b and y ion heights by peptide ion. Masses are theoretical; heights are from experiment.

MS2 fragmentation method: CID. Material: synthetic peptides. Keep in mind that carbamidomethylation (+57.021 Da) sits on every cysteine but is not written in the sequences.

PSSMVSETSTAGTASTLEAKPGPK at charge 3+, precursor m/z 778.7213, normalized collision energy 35
244.17 0.010 y2
272.12 0.050 b3
398.24 0.060 y4
403.16 0.060 b4
470.78 0.020 y9++
502.23 0.100 b5
514.29 0.020 y10++
526.33 0.050 y5
549.81 0.040 y11++
589.27 0.040 b6
597.37 0.060 y6
600.34 0.050 y12++
628.85 0.050 y13++
664.36 0.070 y14++
714.89 0.190 y15++
718.31 0.050 b7
726.41 0.080 y7
758.40 0.140 y16++
808.93 0.290 y17++
819.36 0.040 b8
839.50 0.090 y8
873.45 0.220 y18++
906.39 0.050 b9
916.97 1.000 y19++
940.55 0.050 y9
966.50 0.480 y20++
968.96 0.020 b20++
1017.49 0.020 b21++
1027.58 0.060 y10
1032.02 0.190 y21++
1046.00 0.020 b22++
1075.54 0.410 y22++
1078.47 0.030 b11
1094.53 0.020 b23++
1098.62 0.030 y11
1119.05 0.180 y23++
1135.49 0.020 b12
1199.66 0.020 y12
1256.68 0.020 y13
1327.72 0.010 y14

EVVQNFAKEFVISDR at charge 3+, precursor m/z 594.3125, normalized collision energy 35
175.12 0.030 y1
229.12 0.040 b2
245.63 0.030 y4++
290.15 0.080 y2
295.17 0.050 y5++
328.19 0.030 b3
368.70 0.070 y6++
377.18 0.370 y3
433.22 0.030 y7++
456.25 0.040 b4
458.75 0.070 b8++
490.26 1.000 y4
497.27 0.010 y8++
523.27 0.060 b9++
532.79 0.050 y9++
570.29 0.030 b5
589.33 0.140 y5
606.32 0.010 y10++
646.34 0.130 b11++
663.35 0.170 y11++
702.88 0.040 b12++
727.38 0.100 y12++
736.40 0.130 y6
746.40 0.030 b13++
776.91 0.190 y13++
788.39 0.010 b7
803.91 0.030 b14++
826.44 0.010 y14++
865.44 0.090 y7
916.49 0.010 b8
1045.53 0.010 b9

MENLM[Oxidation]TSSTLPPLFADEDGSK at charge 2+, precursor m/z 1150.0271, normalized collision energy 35
535.24 0.010 y5
650.26 0.020 y6
721.30 0.030 y7
823.33 0.010 b7
868.37 0.060 y8
981.45 0.020 y9
1011.41 0.030 b9
1019.99 0.010 y19++
1078.51 0.050 y10
1084.51 0.010 y20++
1124.50 0.150 b10
1175.56 1.000 y11
1288.64 0.080 y12
1389.69 0.040 y13
1431.69 0.020 b13
1476.72 0.030 y14
1563.75 0.020 y15
1664.80 0.020 y16
1811.84 0.010 y17

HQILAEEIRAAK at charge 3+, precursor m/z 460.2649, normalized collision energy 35
147.11 0.050 y1
218.15 0.030 y2
266.12 0.160 b2
279.69 0.270 y5++
344.21 0.310 y6++
346.69 0.070 b6++
379.21 0.170 b3
408.73 0.160 y7++
411.21 0.030 b7++
444.25 0.100 y8++
445.29 0.140 y4
492.29 0.180 b4
500.79 0.230 y9++
545.80 0.090 b9++
557.33 0.950 y10++
558.37 0.140 y5
563.33 0.140 b5
581.32 0.280 b10++
616.84 0.420 b11++
621.36 1.000 y11++
687.41 0.110 y6
692.37 0.160 b6
816.46 0.070 y7
821.42 0.290 b7
887.49 0.090 y8
1000.58 0.060 y9

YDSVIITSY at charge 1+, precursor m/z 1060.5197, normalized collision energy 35
366.13 0.098 b3
370.16 0.085 y3
465.20 0.146 b4
483.24 0.134 y4
578.28 0.744 b5
596.33 0.207 y5
691.37 1.000 b6
695.40 0.037 y6
782.43 0.049 y7
792.41 0.646 b7
879.45 0.963 b8
897.46 0.219 y8

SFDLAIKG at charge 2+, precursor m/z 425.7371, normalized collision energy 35
204.13 0.170 y2
235.11 0.330 b2
317.22 0.120 y3
350.13 0.200 b3
382.22 0.020 y7++
388.26 0.490 y4
463.22 0.100 b4
501.34 0.170 y5
534.26 0.130 b5
616.37 1.000 y6
647.34 0.310 b6
763.43 0.010 y7

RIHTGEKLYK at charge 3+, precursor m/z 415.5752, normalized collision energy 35
147.11 0.154 y1
204.13 0.154 b3++
254.65 0.154 b4++
270.19 0.154 b2
310.18 0.154 y2
347.69 0.077 b6++
369.21 0.077 y6++
407.25 0.692 b3
468.27 0.231 b8++
549.81 1.000 b9++
551.36 0.077 y4
694.36 0.077 b6
737.42 0.154 y6